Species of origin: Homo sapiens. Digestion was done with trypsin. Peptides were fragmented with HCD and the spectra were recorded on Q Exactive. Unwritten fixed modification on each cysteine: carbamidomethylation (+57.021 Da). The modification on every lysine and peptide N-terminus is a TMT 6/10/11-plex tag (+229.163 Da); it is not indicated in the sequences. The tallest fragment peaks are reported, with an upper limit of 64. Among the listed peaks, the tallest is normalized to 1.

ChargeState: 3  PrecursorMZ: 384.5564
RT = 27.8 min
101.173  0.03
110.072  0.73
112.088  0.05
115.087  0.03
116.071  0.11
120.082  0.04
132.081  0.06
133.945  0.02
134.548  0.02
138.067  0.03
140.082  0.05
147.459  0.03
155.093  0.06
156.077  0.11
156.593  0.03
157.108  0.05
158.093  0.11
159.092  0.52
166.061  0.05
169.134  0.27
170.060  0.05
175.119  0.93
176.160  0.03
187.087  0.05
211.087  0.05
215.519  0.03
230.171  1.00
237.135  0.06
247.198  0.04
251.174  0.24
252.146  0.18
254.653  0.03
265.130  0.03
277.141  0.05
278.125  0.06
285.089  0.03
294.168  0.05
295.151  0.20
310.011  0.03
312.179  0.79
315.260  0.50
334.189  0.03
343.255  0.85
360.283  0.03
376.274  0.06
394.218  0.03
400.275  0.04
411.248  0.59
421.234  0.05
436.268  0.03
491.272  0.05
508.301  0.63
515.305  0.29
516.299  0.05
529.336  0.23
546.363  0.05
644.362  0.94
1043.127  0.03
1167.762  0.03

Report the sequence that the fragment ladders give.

The precursor has m/z 384.5564 and charge 3+, which gives a neutral mass of 1150.647 Da.

y series read C-terminus first; origin at water plus a proton (19.018):
y1 175.119: +156.101 = R
y2 312.179: +137.060 = H
y3 411.248: +99.069 = V
y4 508.301: +97.053 = P
Difference between MH+ and the last y ion: 643.35 = residues not identified by this step

Reading the b ions from the N-terminus, with a proton (1.007) as the start:
b1 343.255: +342.248 = L/I with the terminal +229.16
b2 529.336: +186.081 = W
b3 644.362: +115.026 = D

Result: IWDPVHR, 1150.645 Da (calculated). The ladders do not distinguish L from I.

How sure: high
Peak annotations:
230.171,intact tag
644.362,b3
175.119,y1
343.255,b1
312.179,y2
110.072,H immonium
508.301,y4
411.248,y3
159.092,W immonium
315.260,a1
529.336,b2
295.151,y2-NH3
158.093,y1-NH3
237.135,internal-VH
491.272,y4-NH3
294.168,y2-H2O
112.088,R-NH3 immonium
157.108,y1-H2O
334.189,internal-PVH
156.593,y2++
394.218,y3-NH3
254.653,y4++